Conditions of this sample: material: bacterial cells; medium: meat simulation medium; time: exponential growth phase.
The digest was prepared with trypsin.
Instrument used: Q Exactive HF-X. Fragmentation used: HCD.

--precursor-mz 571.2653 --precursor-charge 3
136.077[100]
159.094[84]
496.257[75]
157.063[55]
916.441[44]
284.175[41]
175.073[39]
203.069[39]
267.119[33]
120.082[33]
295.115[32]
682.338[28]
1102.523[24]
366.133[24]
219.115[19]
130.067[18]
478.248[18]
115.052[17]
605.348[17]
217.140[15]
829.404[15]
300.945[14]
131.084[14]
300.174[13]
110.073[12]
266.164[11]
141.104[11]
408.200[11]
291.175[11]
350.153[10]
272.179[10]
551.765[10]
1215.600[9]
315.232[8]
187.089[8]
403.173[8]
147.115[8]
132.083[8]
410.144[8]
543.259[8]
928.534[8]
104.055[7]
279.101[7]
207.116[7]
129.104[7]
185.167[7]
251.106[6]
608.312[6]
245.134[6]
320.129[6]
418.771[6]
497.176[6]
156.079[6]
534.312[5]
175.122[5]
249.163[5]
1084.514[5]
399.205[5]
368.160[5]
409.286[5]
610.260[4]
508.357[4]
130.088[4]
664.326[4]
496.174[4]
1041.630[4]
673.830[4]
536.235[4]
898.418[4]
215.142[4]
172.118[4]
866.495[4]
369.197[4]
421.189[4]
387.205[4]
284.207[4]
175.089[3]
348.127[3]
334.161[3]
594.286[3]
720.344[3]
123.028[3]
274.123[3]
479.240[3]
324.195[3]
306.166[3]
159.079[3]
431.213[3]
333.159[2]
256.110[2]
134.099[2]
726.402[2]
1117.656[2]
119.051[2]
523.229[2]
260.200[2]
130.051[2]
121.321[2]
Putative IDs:
1) SDYMLWSFWPDHK (0.99)
Formula: C82H106N18O21S
Calculated monoisotopic mass: 1710.7501 Da
Share of listed intensity explained: 71%
Precursor neutral mass: 1710.774 Da
Peak assignments:
104.055  imm M
110.073  imm H
120.082  imm F
129.104  y(1)-H2O
130.088  y(1)-NH3
136.077  imm Y
147.115  y(1)
159.094  imm W
175.073  a(2)
203.069  b(2)
217.140  internal ML-CO
245.134  internal ML
251.106  internal DY-CO
256.110  internal WS-H2O
266.164  y(2)-H2O
267.119  internal YM-CO
272.179  internal LW-CO
274.123  internal WS
279.101  internal DY
284.175  y(2)
295.115  internal YM
300.174  internal LW
306.166  internal FW-CO
333.159  y(5)-NH3++
334.161  internal FW
348.127  b(3)-H2O
350.153  internal PDH
366.133  b(3)
369.197  internal LWS-H2O
387.205  internal LWS
399.205  y(3)
408.200  internal YML
410.144  internal DYM
421.189  internal WSF
431.213  internal MLW
478.248  y(4)-H2O
496.257  y(4)
497.176  b(4)
523.229  internal DYML
536.235  internal WPDH
551.765  y(8)++
608.312  y(9)++
610.260  b(5)
664.326  y(5)-H2O
673.830  y(10)++
682.338  y(5)
829.404  y(6)
916.441  y(7)
1084.514  y(8)-H2O
1102.523  y(8)
1215.600  y(9)